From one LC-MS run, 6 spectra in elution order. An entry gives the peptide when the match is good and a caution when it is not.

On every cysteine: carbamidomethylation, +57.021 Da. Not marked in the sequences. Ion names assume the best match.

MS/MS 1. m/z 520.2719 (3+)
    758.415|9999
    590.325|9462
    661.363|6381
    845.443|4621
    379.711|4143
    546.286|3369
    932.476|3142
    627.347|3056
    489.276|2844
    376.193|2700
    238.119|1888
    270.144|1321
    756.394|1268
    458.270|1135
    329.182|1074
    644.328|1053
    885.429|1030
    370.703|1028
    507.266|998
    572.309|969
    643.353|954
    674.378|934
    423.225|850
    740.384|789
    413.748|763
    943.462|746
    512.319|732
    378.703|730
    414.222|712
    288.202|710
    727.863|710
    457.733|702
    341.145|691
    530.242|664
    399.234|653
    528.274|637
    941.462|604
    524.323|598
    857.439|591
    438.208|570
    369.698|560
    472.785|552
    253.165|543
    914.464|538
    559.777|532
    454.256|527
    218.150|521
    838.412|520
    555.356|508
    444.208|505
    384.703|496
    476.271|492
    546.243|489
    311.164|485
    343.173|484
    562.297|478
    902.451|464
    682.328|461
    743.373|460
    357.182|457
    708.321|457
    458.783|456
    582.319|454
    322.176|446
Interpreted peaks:
253.165 → b2-NH3
288.202 → y2
329.182 → y5-NH3++
369.698 → b6-H2O++
378.703 → b6++
399.234 → b3
457.733 → y7-H2O++
507.266 → b8++
512.319 → b4
528.274 → y4-H2O
546.286 → y4
627.347 → b5
674.378 → y5
756.394 → b6
857.439 → a7
885.429 → b7
914.464 → y7-H2O
932.476 → y7
Interpretation: LRELDEEKEELR
Confidence in the match: very strong

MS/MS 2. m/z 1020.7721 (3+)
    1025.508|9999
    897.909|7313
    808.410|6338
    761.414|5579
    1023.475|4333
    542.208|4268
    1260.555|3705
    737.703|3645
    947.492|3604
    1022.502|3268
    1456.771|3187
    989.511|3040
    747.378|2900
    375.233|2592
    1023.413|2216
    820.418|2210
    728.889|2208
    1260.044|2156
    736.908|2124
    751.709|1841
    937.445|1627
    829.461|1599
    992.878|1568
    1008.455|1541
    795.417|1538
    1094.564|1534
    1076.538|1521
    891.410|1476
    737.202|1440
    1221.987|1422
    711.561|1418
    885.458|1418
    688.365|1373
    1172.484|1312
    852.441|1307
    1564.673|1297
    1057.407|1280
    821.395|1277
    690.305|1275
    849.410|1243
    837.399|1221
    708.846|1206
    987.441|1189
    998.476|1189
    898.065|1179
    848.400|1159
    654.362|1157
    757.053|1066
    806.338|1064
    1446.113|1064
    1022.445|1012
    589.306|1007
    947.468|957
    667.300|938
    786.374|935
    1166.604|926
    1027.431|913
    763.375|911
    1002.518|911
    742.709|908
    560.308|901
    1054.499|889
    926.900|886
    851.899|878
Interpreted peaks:
375.233 → y3
542.208 → b5
761.414 → y7
806.338 → b14++
947.492 → y8
992.878 → b17++
1057.407 → b18++
1076.538 → y9
1260.044 → y21++
1260.555 → y21++ isotope
1564.673 → y13
Interpretation: APEEDPVQEKEEDDEDEEWGSLESLR
Confidence in the match: strong

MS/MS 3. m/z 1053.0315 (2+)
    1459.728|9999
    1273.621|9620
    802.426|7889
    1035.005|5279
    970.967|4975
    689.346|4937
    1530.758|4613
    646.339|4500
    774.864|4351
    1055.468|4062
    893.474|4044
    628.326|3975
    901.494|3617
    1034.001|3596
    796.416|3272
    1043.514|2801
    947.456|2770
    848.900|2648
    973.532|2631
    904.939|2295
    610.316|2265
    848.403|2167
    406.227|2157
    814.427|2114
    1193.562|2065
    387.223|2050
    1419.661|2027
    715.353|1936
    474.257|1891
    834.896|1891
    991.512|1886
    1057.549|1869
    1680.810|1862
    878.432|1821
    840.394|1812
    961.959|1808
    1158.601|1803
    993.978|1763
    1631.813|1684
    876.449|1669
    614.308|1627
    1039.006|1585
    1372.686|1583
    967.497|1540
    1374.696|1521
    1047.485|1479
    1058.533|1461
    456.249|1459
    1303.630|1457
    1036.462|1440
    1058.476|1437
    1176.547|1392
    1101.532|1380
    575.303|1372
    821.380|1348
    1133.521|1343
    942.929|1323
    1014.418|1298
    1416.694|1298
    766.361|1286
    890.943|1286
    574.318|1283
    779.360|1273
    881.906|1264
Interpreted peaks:
387.223 → b4
456.249 → b5-H2O
474.257 → b5
574.318 → y5
575.303 → b6
628.326 → b7-H2O
646.339 → b7
689.346 → y6
715.353 → b8-H2O
802.426 → y7
814.427 → b9-H2O
901.494 → y8
947.456 → b10
1133.521 → b12
1158.601 → y11
1273.621 → y12
1303.630 → b14
1372.686 → y13
1416.694 → b15
1459.728 → y14
1530.758 → y15
1631.813 → y16
Interpretation: ATTLSTASVDDAAVIDELNAK
Confidence in the match: very strong

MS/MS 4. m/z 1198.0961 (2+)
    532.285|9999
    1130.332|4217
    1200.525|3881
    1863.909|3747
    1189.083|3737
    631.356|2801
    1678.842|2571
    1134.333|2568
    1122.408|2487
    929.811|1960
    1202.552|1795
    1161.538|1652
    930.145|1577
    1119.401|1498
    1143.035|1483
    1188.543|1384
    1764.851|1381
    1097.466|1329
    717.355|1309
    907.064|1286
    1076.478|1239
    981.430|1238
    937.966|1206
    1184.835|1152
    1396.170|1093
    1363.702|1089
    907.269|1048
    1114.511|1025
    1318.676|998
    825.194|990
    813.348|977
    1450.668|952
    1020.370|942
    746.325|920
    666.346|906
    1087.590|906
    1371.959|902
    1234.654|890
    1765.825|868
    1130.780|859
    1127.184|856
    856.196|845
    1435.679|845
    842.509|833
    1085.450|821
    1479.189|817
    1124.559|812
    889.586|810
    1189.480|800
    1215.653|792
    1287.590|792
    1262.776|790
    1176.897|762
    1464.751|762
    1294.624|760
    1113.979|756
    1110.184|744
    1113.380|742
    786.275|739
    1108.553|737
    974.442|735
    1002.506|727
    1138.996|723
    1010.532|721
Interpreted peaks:
532.285 → y4
631.356 → y5
717.355 → b7
937.966 → y16-NH3++
1087.590 → y9
1124.559 → y20++
1161.538 → b11
1189.083 → parent-H2O++
1234.654 → y10
1363.702 → y11
1464.751 → y12
1678.842 → y14
1764.851 → b16
1863.909 → b17
Interpretation: FDGALNVDVTEFQTNLVPYPR
Confidence in the match: strong

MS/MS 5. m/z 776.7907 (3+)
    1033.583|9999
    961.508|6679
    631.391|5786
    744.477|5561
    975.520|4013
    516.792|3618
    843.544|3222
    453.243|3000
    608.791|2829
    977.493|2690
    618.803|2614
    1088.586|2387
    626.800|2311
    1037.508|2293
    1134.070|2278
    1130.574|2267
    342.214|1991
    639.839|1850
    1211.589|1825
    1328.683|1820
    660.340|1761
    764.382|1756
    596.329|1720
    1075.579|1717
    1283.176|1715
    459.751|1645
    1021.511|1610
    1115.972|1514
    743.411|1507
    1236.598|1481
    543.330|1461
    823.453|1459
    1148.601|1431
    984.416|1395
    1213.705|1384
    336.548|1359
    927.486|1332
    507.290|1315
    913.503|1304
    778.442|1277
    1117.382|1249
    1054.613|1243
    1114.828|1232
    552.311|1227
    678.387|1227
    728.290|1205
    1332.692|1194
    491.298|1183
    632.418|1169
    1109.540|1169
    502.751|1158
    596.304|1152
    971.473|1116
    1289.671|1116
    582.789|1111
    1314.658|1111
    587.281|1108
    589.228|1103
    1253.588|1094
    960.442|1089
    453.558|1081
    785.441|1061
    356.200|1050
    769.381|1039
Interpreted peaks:
453.243 → internal-PLNQ
543.330 → y9++
552.311 → internal-PLNQV
596.329 → b5
631.391 → y5
743.411 → b13++
744.477 → y6
843.544 → y7
1033.583 → b9
Interpretation: M[Oxidation]IVVHPQLVPLNQVLPVFLR
Confidence in the match: strong

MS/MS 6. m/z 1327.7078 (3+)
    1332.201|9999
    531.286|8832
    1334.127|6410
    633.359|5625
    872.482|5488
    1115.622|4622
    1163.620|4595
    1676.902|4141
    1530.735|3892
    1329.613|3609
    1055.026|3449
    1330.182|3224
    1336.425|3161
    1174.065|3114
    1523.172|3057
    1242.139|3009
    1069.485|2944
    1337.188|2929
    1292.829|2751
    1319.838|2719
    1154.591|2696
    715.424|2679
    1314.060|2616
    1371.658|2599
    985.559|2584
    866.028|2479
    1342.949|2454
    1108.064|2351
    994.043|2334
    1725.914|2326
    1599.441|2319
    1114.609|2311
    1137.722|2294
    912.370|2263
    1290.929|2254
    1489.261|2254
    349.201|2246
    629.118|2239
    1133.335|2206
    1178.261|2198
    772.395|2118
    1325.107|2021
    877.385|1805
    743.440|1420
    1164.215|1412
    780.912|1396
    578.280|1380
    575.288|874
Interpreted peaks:
531.286 → y4
633.359 → b6
743.440 → y6
872.482 → y7
985.559 → y8
1114.609 → y9
Interpretation: TSAFIIPTSSCLVELIEYPFLVVSLSEIEIVNLER
Confidence in the match: weak

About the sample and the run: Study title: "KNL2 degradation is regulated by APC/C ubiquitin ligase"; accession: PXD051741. The sample derives from Arabidopsis thaliana. Experimental condition: extract: IgG bead affinity purification, in-gel tryptic digest. Proteins were subjected to digestion with trypsin. Spectrometer: maXis.